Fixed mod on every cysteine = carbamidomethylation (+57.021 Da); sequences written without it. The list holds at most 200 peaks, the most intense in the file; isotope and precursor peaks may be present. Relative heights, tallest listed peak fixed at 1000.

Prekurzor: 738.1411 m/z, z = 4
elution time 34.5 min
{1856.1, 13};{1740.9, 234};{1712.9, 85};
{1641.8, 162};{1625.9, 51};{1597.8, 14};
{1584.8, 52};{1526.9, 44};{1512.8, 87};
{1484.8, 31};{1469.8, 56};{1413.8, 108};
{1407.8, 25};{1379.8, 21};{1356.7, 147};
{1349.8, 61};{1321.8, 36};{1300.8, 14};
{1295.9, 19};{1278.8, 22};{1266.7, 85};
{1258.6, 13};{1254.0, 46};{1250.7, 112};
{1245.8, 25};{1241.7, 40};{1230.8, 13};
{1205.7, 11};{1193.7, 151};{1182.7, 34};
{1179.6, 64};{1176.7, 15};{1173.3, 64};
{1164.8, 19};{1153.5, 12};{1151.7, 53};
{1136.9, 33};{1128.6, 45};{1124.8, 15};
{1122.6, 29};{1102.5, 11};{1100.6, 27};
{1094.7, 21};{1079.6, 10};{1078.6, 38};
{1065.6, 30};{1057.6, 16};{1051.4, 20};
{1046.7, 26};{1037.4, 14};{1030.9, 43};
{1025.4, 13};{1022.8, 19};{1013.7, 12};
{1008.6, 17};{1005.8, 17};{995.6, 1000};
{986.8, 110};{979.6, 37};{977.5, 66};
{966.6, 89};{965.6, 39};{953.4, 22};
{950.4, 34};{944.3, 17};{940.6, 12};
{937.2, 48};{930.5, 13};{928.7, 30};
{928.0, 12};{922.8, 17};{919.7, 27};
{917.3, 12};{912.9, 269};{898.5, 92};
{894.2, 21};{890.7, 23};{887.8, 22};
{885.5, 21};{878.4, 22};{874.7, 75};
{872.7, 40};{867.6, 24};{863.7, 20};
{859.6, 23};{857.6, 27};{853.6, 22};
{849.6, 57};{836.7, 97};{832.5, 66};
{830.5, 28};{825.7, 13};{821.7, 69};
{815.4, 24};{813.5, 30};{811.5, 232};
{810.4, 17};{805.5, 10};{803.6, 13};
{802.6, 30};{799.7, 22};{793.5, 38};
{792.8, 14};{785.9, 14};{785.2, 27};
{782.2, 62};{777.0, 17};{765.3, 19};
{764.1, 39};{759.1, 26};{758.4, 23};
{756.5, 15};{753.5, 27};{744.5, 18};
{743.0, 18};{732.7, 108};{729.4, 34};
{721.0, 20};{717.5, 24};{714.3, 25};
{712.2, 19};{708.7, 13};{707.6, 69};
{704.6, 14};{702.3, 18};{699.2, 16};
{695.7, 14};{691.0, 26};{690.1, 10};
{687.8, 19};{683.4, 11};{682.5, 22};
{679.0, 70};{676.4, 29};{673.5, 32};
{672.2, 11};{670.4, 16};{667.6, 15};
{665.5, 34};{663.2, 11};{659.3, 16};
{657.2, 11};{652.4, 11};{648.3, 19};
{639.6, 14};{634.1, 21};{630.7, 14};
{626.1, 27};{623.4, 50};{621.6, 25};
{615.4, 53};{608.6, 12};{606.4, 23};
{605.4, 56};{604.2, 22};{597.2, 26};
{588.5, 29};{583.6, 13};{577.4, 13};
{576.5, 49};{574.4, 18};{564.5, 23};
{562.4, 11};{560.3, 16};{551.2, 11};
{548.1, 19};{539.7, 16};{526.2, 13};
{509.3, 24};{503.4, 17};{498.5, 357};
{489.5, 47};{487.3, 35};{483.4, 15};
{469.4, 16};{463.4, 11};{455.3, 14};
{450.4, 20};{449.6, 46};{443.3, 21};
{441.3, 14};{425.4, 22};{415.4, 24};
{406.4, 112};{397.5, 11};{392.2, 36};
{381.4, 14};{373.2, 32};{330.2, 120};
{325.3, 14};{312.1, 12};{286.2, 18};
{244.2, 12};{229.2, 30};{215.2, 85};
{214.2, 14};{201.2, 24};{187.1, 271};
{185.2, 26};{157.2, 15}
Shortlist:
- TLDLYANVRPTYYLDGVPSPVKNPEK (confidence 0.99)
Calculated monoisotopic mass: 2948.5284 Da; Mass error: +2.3 ppm; Explained intensity: 36%; Cleavages seen: 15 of 25; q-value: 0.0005
Explained peaks:
- y9, 995.6
- y9^2+, 498.5
- a2 or y3^2+, 187.1
- y24^3+, 912.9
- y7, 811.5
- b3, 330.2
- y7^2+, 406.4
- y22^3+, 836.7
- y8, 898.5
- y12, 1266.7
- b2, 215.2
- y9-H2O, 977.5
- y5, 615.4
- y11, 1151.7
- y7-H2O, 793.5
- y4, 487.3
- y3, 373.2
- b16^2+, 928.7
- b9, 1046.7
- b12, 1407.8
- y15^2+, 853.6
- y10, 1094.7
- b4, 443.3

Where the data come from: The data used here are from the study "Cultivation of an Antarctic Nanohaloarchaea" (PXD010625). Conditions of this sample: run type: fraction series; organism: Candidatus Nanohaloarchaeum antarcticus with Halorubrum lacusprofundi (enrichment co-culture); material: cells (whole cell protein extract); extract: SDS-PAGE gel slice, in-gel trypsin digest; fraction: gel slice 52-95 kDa. Proteins were subjected to digestion with trypsin. Measurements were performed with Orbitrap Fusion Lumos as the instrument. MS2 resolution: low (0.5 m/z tolerance).